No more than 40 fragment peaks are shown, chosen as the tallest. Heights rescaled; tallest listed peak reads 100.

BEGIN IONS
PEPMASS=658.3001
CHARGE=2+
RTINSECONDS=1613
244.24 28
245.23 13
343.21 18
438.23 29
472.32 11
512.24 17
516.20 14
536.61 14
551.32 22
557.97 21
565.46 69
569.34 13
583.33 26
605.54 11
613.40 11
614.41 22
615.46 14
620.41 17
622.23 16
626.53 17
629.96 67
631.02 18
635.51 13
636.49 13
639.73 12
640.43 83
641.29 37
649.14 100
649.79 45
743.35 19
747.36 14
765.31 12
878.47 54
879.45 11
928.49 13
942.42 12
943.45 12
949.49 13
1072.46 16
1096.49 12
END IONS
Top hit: DKFTDSAIAM[+15.9949]NS - 99%
Chemical formula: C54H86N14O22S; Calculated mass: 1314.5762 Da; Mass error: +7.2 ppm; Intensity explained: 33%; Bonds covered: 6 of 11; Specificity: one end was not made by the enzyme
Ion assignments:
649.14 prec-H2O^2
878.47 b8
438.23 y4
244.24 b2
551.32 y5
1072.46 y10
622.23 y6
747.36 b7-H2O
949.49 b9
1096.49 b10
765.31 b7
879.45 b8 M+1

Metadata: Experimental condition: run type: standard; material: synthetic tryptic peptide pool. The measurements used Orbitrap Fusion ETD as the mass spectrometer and CID for fragmentation. Fragments were measured at unit resolution, so match them within 0.5 m/z. These are synthetic peptides, not a digest.